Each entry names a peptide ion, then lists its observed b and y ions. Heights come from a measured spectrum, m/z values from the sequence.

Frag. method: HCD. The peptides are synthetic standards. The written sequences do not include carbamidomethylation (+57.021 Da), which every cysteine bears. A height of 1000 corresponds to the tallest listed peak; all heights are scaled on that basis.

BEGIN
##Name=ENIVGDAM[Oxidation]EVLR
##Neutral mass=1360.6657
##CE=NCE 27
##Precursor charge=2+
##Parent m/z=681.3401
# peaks
[1118.587,70] (y10)
[1005.503,560] (y9)
[906.435,1000] (y8)
[849.413,120] (y7)
[734.387,120] (y6)
[663.349,50] (y5)
[559.797,30] (y10++)
[516.314,30] (y4)
[503.255,100] (y9++)
[456.245,60] (b4)
[387.271,20] (y3)
[357.177,400] (b3)
[288.203,50] (y2)
[244.093,470] (b2)
[175.119,40] (y1)
END

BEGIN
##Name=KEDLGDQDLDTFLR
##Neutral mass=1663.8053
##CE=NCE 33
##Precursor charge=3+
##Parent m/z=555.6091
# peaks
[1129.501,20] (b10)
[1014.474,20] (b9)
[901.390,480] (b8)
[879.457,140] (y7)
[786.363,60] (b7)
[764.430,190] (y6)
[658.304,290] (b6)
[651.346,1000] (y5)
[543.277,120] (b5)
[536.319,580] (y4)
[486.256,170] (b4)
[451.199,50] (b8++)
[435.271,230] (y3)
[393.685,10] (b7++)
[373.172,90] (b3)
[329.656,30] (b6++)
[288.203,130] (y2)
[268.663,20] (y4++)
[258.145,50] (b2)
[218.139,20] (y3++)
[175.119,210] (y1)
END

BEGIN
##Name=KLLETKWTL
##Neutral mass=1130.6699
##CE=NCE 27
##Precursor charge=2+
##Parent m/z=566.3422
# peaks
[1003.582,520] (y8)
[1000.583,55] (b8)
[899.535,370] (b7)
[890.498,1000] (y7)
[777.414,356] (y6)
[713.456,342] (b6)
[648.372,342] (y5)
[585.361,247] (b5)
[547.324,137] (y4)
[502.295,14] (y8++)
[500.795,808] (b8++)
[484.313,219] (b4)
[450.271,151] (b7++)
[445.753,14] (y7++)
[419.229,151] (y3)
[355.270,247] (b3)
[242.186,329] (b2)
[233.150,603] (y2)
[132.102,68] (y1)
END

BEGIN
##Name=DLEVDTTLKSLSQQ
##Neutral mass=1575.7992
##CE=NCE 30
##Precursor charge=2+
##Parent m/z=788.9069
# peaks
[1430.737,50] (b13)
[1348.695,50] (y12)
[1302.679,40] (b12)
[1219.653,200] (y11)
[1215.647,50] (b11)
[1120.584,440] (y10)
[1102.563,170] (b10)
[1005.557,200] (y9)
[904.510,210] (y8)
[803.462,190] (y7)
[774.352,40] (b7)
[690.378,340] (y6)
[572.256,50] (b5)
[562.283,80] (y5)
[475.251,30] (y4)
[457.229,140] (b4)
[362.167,130] (y3)
[358.161,1000] (b3)
[275.135,120] (y2)
[229.118,890] (b2)
[147.076,860] (y1)
END

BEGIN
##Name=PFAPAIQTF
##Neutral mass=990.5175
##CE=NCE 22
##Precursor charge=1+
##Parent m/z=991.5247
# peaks
[894.472,10] (y8)
[826.446,290] (b8)
[747.404,260] (y7)
[725.398,420] (b7)
[676.366,1000] (y6)
[597.340,600] (b6)
[508.277,10] (y4)
[484.255,170] (b5)
[413.218,20] (b4)
[395.193,40] (y3)
[316.166,70] (b3)
END

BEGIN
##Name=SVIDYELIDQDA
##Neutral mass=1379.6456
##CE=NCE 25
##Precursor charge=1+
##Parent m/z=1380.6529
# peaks
[1291.605,170] (b11)
[1176.578,160] (b10)
[1048.520,300] (b9)
[933.493,600] (b8)
[820.409,1000] (b7)
[803.378,80] (y7)
[707.325,590] (b6)
[674.336,260] (y6)
[578.282,100] (b5)
[561.251,80] (y5)
[415.219,110] (b4)
END

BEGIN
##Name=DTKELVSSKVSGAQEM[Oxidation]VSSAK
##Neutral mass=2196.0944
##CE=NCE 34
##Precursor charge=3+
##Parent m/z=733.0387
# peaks
[1209.578,267] (y12)
[1110.510,683] (y11)
[1023.478,367] (y10)
[988.531,150] (b9)
[966.456,133] (y9)
[926.970,233] (y18++)
[903.451,117] (b17++)
[862.448,183] (y17++)
[860.436,133] (b8)
[805.906,217] (y16++)
[767.360,300] (y7)
[756.372,283] (y15++)
[712.856,117] (y14++)
[686.372,417] (b6)
[669.340,233] (y13++)
[638.318,333] (y6)
[587.819,83] (b11++)
[587.304,550] (b5)
[544.303,117] (b10++)
[491.282,300] (y5)
[474.219,950] (b4)
[392.214,1000] (y4)
[345.177,300] (b3)
[305.182,483] (y3)
[218.150,400] (y2)
[217.082,400] (b2)
[173.092,50] (b3++)
[147.113,883] (y1)
END

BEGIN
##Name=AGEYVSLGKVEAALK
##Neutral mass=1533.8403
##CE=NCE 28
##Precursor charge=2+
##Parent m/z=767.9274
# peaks
[1406.789,10] (y13)
[1388.742,70] (b14)
[1277.746,80] (y12)
[1275.658,120] (b13)
[1204.621,40] (b12)
[1133.584,70] (b11)
[1114.683,300] (y11)
[1015.615,1000] (y10)
[1004.541,60] (b10)
[928.583,250] (y9)
[905.473,30] (b9)
[815.499,680] (y8)
[777.378,30] (b8)
[758.477,120] (y7)
[732.409,170] (y14++)
[720.356,70] (b7)
[703.898,140] (y13++)
[639.377,460] (y12++)
[638.333,50] (b13++)
[630.382,160] (y6)
[607.272,100] (b6)
[602.814,70] (b12++)
[567.295,20] (b11++)
[557.845,220] (y11++)
[531.314,120] (y5)
[520.240,230] (b5)
[508.311,160] (y10++)
[464.795,10] (y9++)
[421.172,530] (b4)
[402.271,190] (y4)
[331.234,100] (y3)
[260.197,240] (y2)
[258.108,510] (b3)
[147.113,270] (y1)
[129.066,90] (b2)
END

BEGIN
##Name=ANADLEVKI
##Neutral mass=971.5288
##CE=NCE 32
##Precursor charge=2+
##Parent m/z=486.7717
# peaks
[901.499,90] (y8)
[787.456,510] (y7)
[716.419,310] (y6)
[614.278,40] (b6)
[601.392,390] (y5)
[488.308,240] (y4)
[485.235,20] (b5)
[372.151,70] (b4)
[359.265,430] (y3)
[301.200,20] (y5++)
[260.197,940] (y2)
[257.124,120] (b3)
[186.087,1000] (b2)
[132.102,130] (y1)
END